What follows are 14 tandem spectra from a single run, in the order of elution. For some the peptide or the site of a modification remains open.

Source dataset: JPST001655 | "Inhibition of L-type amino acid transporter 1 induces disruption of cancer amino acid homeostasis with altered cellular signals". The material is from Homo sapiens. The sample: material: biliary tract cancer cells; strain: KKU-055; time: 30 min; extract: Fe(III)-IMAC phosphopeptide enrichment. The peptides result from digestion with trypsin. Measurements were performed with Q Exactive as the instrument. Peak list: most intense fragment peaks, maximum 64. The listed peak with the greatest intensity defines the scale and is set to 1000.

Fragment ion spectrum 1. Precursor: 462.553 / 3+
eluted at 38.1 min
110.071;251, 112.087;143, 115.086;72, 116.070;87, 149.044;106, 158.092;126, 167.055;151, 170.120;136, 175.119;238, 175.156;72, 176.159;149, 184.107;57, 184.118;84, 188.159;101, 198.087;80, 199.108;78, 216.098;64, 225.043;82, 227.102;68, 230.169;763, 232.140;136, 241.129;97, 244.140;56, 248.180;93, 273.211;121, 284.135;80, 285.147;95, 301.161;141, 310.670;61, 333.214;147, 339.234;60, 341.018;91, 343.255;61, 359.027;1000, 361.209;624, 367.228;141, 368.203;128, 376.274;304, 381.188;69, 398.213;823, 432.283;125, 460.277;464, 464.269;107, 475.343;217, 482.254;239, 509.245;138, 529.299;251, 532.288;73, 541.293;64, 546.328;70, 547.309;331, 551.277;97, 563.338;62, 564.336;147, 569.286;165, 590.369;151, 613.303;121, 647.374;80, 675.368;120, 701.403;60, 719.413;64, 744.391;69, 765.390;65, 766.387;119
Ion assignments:
mz,ion
175.119,y1+
361.209,b1+
460.277,b2+
547.309,b3+
675.368,b4+
158.092,y1-NH3+
244.140,y2-H3PO4+
301.161,y3-H3PO4+
398.213,y4-H3PO4+
613.303,y6-H3PO4+
529.299,b3-H2O+
744.391,b5-H2O+
333.214,a1+
432.283,a2+
647.374,a4+
112.087,immonium R-NH3
230.169,whole tag
Candidate: [TMT6plex]-MVSQSQPGS[Phospho]R (confidence 99%)
Theoretical neutral mass: 1384.6373 Da
Backbone bonds with an ion: 5 of 9
Order taken from the database: S5-S9

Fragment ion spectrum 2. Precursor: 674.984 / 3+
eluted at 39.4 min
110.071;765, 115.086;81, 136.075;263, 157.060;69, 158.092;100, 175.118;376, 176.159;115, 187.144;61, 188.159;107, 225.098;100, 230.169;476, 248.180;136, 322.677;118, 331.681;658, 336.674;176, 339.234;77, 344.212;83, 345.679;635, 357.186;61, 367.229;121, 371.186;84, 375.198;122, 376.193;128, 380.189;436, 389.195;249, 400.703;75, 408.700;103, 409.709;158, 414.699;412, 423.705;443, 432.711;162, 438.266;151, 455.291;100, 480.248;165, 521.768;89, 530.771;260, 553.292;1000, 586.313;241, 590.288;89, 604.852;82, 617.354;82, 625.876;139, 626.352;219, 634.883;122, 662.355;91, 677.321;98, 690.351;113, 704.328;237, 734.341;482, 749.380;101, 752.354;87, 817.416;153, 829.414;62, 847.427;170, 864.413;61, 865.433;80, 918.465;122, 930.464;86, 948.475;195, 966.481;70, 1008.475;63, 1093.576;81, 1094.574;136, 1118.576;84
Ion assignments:
mz,ion
175.118,y1+
367.229,b1+
438.266,b2+
553.292,b3+
690.351,b4+
345.679,b4++
389.195,b5++
864.413,b6+
432.711,b6++
158.092,y1-NH3+
590.288,y6-H3PO4+
677.321,y7-H3PO4+
734.341,y8-H3PO4+
847.427,y9-H3PO4+
948.475,y10-H3PO4+
336.674,b4-H2O++
380.189,b5-H2O++
423.705,b6-H2O++
480.248,b7-H2O++
530.771,b8-H2O++
339.234,a1+
662.355,a4+
225.098,internal HS
110.071,immonium H
230.169,whole tag
Candidate: [TMT6plex]-HADHSSLTLGSGSS[Phospho]TTR (confidence 25%); or [TMT6plex]-HADHSSLTLGSGS[Phospho]STTR (confidence 20%); or [TMT6plex]-HADHSSLTLGSGSSTT[Phospho]R (confidence 15%); or [TMT6plex]-HADHSSLTLGSGSST[Phospho]TR (confidence 10%)

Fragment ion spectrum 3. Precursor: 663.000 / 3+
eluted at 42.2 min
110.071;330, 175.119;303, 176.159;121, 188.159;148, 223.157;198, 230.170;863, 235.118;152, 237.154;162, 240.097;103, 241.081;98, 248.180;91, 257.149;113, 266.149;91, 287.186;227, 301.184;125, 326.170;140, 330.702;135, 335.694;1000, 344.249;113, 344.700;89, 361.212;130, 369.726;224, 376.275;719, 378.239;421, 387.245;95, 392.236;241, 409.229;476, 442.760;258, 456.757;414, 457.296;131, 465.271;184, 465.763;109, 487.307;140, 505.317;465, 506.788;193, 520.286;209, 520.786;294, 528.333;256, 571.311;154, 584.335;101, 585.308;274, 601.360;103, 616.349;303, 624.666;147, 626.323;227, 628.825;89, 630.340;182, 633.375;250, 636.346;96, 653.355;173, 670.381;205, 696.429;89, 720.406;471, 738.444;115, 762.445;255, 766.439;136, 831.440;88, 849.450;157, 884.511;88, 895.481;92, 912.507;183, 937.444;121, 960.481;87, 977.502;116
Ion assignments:
mz,ion
376.275,y1+
505.317,y2+
633.375,y3+
720.406,y4+
849.450,y5+
977.502,y6+
237.154,b2++
601.360,b3+
301.184,b3++
487.307,y2-H2O+
616.349,y3-NH3+
831.440,y5-H2O+
960.481,y6-NH3+
584.335,b3-NH3+
670.381,b4-H3PO4+
335.694,b4-H3PO4++
392.236,b5-H3PO4++
912.507,b6-H3PO4+
456.757,b6-H3PO4++
520.786,b7-H3PO4++
585.308,b8-H3PO4++
628.825,b9-H3PO4++
630.340,precursor-H3PO4+++
230.170,whole tag
Candidate: [TMT6plex]-RSQS[Phospho]IEQESQEK[TMT6plex] (confidence 99%)
Theoretical neutral mass: 1985.9825 Da
Backbone bonds with an ion: 8 of 11
Order taken from the database: R1-S2, S4-E6

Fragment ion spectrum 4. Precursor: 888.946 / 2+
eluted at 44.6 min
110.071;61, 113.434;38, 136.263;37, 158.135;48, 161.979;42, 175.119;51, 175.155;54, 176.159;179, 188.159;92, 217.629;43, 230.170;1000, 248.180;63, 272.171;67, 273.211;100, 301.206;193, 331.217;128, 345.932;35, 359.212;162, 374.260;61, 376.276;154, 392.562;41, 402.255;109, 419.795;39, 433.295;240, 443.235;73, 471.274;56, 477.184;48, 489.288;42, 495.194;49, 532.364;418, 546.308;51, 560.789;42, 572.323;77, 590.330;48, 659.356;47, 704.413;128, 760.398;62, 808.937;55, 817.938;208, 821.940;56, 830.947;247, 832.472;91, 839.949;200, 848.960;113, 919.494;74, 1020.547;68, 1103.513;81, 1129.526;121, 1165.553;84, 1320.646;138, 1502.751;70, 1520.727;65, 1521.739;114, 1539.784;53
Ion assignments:
mz,ion
376.276,y1+
433.295,y2+
532.364,y3+
704.413,y5+
832.472,y7+
919.494,y8+
1020.547,y9+
301.206,b1+
402.255,b2+
489.288,b3+
590.330,b4+
471.274,b3-H2O+
572.323,b4-H2O+
659.356,b5-H3PO4+
760.398,b6-H3PO4+
273.211,a1+
374.260,a2+
839.949,precursor-H3PO4++
230.170,whole tag
Candidate: [TMT6plex]-ATSTS[Phospho]TSGAGDVGK[TMT6plex] (confidence 90%)
Theoretical neutral mass: 1775.8708 Da
Backbone bonds with an ion: 11 of 13
Order taken from the database: G8-A9, G10-D11

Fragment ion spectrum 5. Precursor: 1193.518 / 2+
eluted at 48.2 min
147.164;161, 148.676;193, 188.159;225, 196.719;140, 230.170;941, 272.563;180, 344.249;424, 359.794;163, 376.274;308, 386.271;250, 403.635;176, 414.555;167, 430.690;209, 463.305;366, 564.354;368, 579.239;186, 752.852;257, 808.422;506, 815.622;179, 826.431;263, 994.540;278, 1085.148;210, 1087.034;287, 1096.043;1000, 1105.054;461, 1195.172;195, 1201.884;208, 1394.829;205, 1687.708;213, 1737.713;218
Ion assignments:
mz,ion
376.274,y1+
463.305,y2+
564.354,y3+
386.271,b1+
826.431,b5+
994.540,y7-H3PO4+
808.422,b5-H2O+
230.170,whole tag
Candidate: [TMT6plex]-RTHSDAS[Phospho]DDEAFT[Phospho]TSK[TMT6plex] (confidence 65%); or [TMT6plex]-RTHSDAS[Phospho]DDEAFTT[Phospho]SK[TMT6plex] (confidence 10%); or [TMT6plex]-RTHS[Phospho]DASDDEAFT[Phospho]TSK[TMT6plex] (confidence 10%)

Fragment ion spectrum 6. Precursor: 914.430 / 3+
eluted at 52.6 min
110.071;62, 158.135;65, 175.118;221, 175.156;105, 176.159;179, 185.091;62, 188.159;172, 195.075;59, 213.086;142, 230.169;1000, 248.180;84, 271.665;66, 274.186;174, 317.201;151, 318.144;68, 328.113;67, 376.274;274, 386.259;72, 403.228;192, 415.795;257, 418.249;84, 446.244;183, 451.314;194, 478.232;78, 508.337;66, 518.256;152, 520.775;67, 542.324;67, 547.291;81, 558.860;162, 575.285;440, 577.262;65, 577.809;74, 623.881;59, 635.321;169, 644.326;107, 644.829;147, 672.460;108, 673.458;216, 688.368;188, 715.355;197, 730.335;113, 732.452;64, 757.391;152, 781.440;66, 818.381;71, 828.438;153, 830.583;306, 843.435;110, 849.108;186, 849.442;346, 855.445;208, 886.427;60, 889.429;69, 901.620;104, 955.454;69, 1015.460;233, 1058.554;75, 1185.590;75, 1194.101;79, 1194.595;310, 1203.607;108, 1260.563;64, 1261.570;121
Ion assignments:
mz,ion
376.274,y1+
830.583,y3+
415.795,y3++
901.620,y4+
451.314,y4++
508.337,y5++
558.860,y6++
317.201,b1+
446.244,b2+
575.285,b3+
688.368,b4+
757.391,b5-H3PO4+
886.427,b6-H3PO4+
418.249,a2+
547.291,a3+
230.169,whole tag
Candidate: [TMT6plex]-SEEIS[Phospho]ES[Phospho]ESEETNAPK[TMT6plex]K[TMT6plex] (confidence 40%); or [TMT6plex]-SEEIS[Phospho]ESES[Phospho]EETNAPK[TMT6plex]K[TMT6plex] (confidence 35%); or [TMT6plex]-SEEISES[Phospho]ES[Phospho]EETNAPK[TMT6plex]K[TMT6plex] (confidence 15%)

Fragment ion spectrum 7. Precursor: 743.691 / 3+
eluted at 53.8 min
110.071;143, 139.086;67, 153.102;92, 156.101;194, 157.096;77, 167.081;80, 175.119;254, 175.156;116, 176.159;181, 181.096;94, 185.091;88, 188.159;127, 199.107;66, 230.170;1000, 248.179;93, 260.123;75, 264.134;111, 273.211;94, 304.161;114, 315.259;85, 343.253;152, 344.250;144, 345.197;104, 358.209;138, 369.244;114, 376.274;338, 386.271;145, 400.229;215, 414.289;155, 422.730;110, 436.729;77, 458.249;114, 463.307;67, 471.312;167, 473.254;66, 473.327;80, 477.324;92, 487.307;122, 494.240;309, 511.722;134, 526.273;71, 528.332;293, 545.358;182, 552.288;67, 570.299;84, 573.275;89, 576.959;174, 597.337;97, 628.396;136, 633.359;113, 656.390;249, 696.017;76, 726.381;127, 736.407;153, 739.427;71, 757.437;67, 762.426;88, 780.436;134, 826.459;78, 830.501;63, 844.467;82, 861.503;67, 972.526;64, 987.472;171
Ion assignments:
mz,ion
175.119,y1+
400.229,y3+
343.253,b1+
414.289,b2+
471.312,b3+
528.332,b4+
656.390,b5+
757.437,b6+
844.467,b7+
972.526,b8+
570.299,y5-H3PO4+
780.436,y7-H3PO4+
739.427,b6-H2O+
826.459,b7-H2O+
315.259,a1+
628.396,a5+
230.170,whole tag
Candidate: [TMT6plex]-LAGGQTSQPTT[Phospho]PLTS[Phospho]PQR (confidence 75%); or [TMT6plex]-LAGGQTSQPT[Phospho]TPLTS[Phospho]PQR (confidence 10%); or [TMT6plex]-LAGGQTSQPTT[Phospho]PLT[Phospho]SPQR (confidence 10%)

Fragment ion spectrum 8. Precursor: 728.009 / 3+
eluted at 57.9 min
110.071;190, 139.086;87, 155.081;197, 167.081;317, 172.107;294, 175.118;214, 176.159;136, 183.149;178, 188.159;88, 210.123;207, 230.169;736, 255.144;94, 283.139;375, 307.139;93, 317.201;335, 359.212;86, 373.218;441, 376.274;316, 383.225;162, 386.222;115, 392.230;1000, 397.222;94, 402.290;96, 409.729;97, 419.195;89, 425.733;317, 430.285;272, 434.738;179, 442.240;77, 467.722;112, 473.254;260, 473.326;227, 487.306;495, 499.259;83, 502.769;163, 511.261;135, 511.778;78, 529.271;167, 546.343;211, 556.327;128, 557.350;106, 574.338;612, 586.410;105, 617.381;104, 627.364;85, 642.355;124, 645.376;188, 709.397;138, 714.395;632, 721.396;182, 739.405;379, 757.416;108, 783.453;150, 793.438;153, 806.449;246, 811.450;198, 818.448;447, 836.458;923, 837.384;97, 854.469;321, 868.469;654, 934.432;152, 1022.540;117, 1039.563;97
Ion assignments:
mz,ion
175.118,y1+
373.218,y3+
837.384,y7+
419.195,y7++
934.432,y8+
467.722,y8++
317.201,b1+
430.285,b2+
487.306,b3+
574.338,b4+
645.376,b5+
442.240,y4-H3PO4+
529.271,y5-H3PO4+
642.355,y6-H3PO4+
739.405,y7-H3PO4+
836.458,y8-H3PO4+
556.327,b4-H2O+
627.364,b5-H2O+
714.395,b6-H3PO4+
811.450,b7-H3PO4+
868.469,b8-H3PO4+
1022.540,b10-H3PO4+
402.290,a2+
546.343,a4+
617.381,a5+
155.081,internal PG
283.139,internal PGQ
230.169,whole tag
Candidate: [TMT6plex]-SLGSAS[Phospho]PGPGQPPLSS[Phospho]PTR (confidence 95%)
Theoretical neutral mass: 2181.0071 Da
Backbone bonds with an ion: 9 of 18
Order taken from the database: S6-Q11, P13-S16, P17-T18

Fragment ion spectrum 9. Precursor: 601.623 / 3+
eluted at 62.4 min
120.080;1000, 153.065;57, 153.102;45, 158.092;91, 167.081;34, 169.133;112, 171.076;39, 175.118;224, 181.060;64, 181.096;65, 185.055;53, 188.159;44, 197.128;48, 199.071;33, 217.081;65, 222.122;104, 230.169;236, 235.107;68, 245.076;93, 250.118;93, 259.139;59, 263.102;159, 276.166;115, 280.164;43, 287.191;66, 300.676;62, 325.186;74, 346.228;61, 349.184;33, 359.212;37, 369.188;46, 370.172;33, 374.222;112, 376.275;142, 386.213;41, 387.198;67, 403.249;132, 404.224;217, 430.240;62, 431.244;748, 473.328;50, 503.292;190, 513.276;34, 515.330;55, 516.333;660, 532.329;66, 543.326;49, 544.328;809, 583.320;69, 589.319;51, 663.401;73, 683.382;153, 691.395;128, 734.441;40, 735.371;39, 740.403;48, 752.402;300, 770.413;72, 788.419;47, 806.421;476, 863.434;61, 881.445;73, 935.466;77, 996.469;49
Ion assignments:
mz,ion
175.118,y1+
276.166,y2+
404.224,y3+
503.292,y4+
300.676,y5++
287.191,b1+
374.222,b2+
431.244,b3+
544.328,b4+
691.395,b5+
806.421,b6+
935.466,b7+
158.092,y1-NH3+
259.139,y2-NH3+
386.213,y3-H2O+
387.198,y3-NH3+
583.320,y5-NH3+
683.382,y6-H3PO4+
770.413,y7-H3PO4+
346.228,a2+
403.249,a3+
516.333,a4+
663.401,a5+
169.133,internal PV-CO
197.128,internal PV
199.071,internal ES-H2O
217.081,internal ES
235.107,internal FD-CO
245.076,internal DE
263.102,internal FD
325.186,internal PVQ
120.080,immonium F
230.169,whole tag
Candidate: [TMT6plex]-GSGIFDEST[Phospho]PVQTR (confidence 90%); or [TMT6plex]-GSGIFDES[Phospho]TPVQTR (confidence 5%)
Theoretical neutral mass: 1801.8450 Da
Backbone bonds with an ion: 12 of 13
Order taken from the database: S8-T9

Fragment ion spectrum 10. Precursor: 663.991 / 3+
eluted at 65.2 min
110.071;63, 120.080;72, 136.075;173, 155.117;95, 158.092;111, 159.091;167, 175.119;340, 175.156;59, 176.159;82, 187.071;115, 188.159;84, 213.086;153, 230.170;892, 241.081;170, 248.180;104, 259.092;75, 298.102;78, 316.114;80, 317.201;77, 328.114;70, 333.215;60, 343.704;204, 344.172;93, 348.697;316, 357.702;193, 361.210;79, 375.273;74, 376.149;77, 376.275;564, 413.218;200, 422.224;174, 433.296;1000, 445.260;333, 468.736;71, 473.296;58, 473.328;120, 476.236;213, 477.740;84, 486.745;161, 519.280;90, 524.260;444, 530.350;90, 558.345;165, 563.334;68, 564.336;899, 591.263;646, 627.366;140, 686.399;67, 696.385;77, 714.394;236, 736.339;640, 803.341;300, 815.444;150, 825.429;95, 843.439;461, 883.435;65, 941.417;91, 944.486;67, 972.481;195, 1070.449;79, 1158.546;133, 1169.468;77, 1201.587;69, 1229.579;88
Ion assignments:
mz,ion
376.275,y1+
433.296,y2+
564.336,y3+
317.201,b1+
445.260,b2+
558.345,b3+
941.417,b6+
1070.449,b7+
627.366,b4-H3PO4+
714.394,b5-H3PO4+
843.439,b6-H3PO4+
972.481,b7-H3PO4+
1158.546,b9-H3PO4+
1229.579,b10-H3PO4+
530.350,a3+
298.102,internal EEG-H2O
316.114,internal EEG
230.170,whole tag
Candidate: [TMT6plex]-SQLS[Phospho]SEEEGAVMGK[TMT6plex] (confidence 75%); or [TMT6plex]-SQLSS[Phospho]EEEGAVMGK[TMT6plex] (confidence 20%)

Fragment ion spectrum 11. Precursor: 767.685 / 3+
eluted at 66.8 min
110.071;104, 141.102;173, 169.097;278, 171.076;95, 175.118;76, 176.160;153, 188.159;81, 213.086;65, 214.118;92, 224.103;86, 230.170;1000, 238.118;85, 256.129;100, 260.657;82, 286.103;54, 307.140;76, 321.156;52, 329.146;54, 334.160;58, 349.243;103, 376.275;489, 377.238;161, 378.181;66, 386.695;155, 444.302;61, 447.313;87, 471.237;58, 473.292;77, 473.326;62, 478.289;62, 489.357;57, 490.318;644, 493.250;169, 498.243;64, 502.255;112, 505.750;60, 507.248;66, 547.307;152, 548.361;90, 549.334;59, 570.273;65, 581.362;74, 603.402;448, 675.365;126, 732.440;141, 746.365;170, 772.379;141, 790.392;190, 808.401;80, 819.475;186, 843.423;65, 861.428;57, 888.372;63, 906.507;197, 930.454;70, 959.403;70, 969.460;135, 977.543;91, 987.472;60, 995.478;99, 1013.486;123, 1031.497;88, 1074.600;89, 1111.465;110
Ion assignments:
mz,ion
376.275,y1+
490.318,y2+
603.402,y3+
732.440,y4+
819.475,y5+
906.507,y6+
977.543,y7+
1074.600,y8+
377.238,b1+
478.289,b2+
888.372,b5+
959.403,b6+
473.292,y2-NH3+
547.307,b3-H3PO4+
675.365,b4-H3PO4+
790.392,b5-H3PO4+
861.428,b6-H3PO4+
349.243,a1+
238.118,internal PAS-H2O
256.129,internal PAS
230.170,whole tag
Candidate: [TMT6plex]-FTS[Phospho]QDAST[Phospho]PASSELNK[TMT6plex] (confidence 70%); or [TMT6plex]-FTS[Phospho]QDAS[Phospho]TPASSELNK[TMT6plex] (confidence 25%)

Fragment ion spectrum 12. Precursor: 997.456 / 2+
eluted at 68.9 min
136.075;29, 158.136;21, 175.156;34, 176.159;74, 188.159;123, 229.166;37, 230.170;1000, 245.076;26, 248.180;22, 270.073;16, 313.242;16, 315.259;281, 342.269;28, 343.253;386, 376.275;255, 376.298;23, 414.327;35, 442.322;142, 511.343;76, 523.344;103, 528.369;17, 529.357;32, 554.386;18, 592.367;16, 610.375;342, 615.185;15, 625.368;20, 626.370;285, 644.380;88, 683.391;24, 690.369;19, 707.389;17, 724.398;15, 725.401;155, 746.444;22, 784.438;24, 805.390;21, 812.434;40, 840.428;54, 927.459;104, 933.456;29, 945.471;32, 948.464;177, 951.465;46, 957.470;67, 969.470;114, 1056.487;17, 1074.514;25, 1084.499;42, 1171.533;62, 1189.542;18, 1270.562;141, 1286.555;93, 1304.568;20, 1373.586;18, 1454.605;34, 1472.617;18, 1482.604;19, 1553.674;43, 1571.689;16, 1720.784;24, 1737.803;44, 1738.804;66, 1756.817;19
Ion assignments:
mz,ion
376.275,y1+
523.344,y2+
610.375,y3+
725.401,y4+
840.428,y5+
969.470,y6+
1084.499,y7+
1270.562,y9+
343.253,b1+
442.322,b2+
592.367,y3-H2O+
707.389,y4-H2O+
951.465,y6-H2O+
1454.605,y11-H3PO4+
1553.674,y12-H3PO4+
511.343,b3-H3PO4+
626.370,b4-H3PO4+
683.391,b5-H3PO4+
812.434,b6-H3PO4+
927.459,b7-H3PO4+
1171.533,b9-H3PO4+
1286.555,b10-H3PO4+
1373.586,b11-H3PO4+
315.259,a1+
414.327,a2+
948.464,precursor-H3PO4++
245.076,internal ED
230.170,whole tag
Candidate: [TMT6plex]-IVS[Phospho]DGEDEDDSFK[TMT6plex] (confidence 99%)
Theoretical neutral mass: 1992.8971 Da
Backbone bonds with an ion: 10 of 12
Order taken from the database: S3-D4, G5-E6

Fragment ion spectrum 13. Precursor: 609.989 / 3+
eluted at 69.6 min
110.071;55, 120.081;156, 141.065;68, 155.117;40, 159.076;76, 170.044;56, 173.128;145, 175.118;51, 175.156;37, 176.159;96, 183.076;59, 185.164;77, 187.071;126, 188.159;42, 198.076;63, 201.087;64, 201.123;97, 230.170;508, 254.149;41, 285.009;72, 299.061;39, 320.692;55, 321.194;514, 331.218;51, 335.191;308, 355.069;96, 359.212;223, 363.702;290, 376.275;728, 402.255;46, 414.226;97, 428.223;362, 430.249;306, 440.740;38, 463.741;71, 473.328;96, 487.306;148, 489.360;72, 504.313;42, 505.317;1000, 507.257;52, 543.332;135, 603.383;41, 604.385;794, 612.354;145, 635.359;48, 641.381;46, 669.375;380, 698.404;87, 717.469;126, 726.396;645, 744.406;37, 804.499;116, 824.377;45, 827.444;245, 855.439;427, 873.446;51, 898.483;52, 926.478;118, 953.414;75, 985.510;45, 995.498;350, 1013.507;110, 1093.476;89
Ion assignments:
mz,ion
376.275,y1+
505.317,y2+
604.385,y3+
717.469,y4+
804.499,y5+
359.212,b1+
430.249,b2+
543.332,b3+
824.377,b6+
953.414,b7+
487.306,y2-H2O+
612.354,b4-H3PO4+
669.375,b5-H3PO4+
726.396,b6-H3PO4+
855.439,b7-H3PO4+
926.478,b8-H3PO4+
1013.507,b9-H3PO4+
1093.476,b9-H2O+
331.218,a1+
402.255,a2+
141.065,internal AS-H2O
159.076,internal AS
173.128,internal SL-CO
183.076,internal EA-H2O
187.071,internal GE
201.087,internal EA
201.123,internal SL
230.170,whole tag
Candidate: [TMT6plex]-EALS[Phospho]GGEASLVEK[TMT6plex] (confidence 99%)
Theoretical neutral mass: 1826.9433 Da
Backbone bonds with an ion: 10 of 12
Order taken from the database: S4-G6

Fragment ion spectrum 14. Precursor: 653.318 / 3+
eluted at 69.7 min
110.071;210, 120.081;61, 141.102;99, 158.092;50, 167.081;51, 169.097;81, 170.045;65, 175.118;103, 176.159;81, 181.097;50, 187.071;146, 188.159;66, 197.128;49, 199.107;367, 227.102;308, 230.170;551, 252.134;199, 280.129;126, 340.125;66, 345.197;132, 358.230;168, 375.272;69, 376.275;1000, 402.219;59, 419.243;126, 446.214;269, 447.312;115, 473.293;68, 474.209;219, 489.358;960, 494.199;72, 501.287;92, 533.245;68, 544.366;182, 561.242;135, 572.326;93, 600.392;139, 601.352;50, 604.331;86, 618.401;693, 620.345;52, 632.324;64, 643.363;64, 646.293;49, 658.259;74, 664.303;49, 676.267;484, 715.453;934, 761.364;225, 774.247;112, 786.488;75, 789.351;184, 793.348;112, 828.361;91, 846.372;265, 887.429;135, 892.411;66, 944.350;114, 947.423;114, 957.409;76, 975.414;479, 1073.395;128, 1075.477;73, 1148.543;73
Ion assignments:
mz,ion
376.275,y1+
489.358,y2+
618.401,y3+
715.453,y4+
358.230,y4++
786.488,y5+
774.247,b7+
944.350,b9+
1073.395,b10+
600.392,y3-H2O+
280.129,b3-H3PO4+
474.209,b5-H3PO4+
561.242,b6-H3PO4+
676.267,b7-H3PO4+
789.351,b8-H3PO4+
846.372,b9-H3PO4+
975.414,b10-H3PO4+
141.102,internal AP-CO
169.097,internal AP
187.071,internal GE
199.107,internal PE-CO
227.102,internal PE
340.125,internal HSD
494.199,internal PGHSD
110.071,immonium H
230.170,whole tag
Candidate: [Acetyl]-AS[Phospho]PGHSDLGEVAPEIK[TMT6plex] (confidence 98%)
Theoretical neutral mass: 1956.9397 Da
Backbone bonds with an ion: 8 of 15
Order taken from the database: A1-D7, L8-G9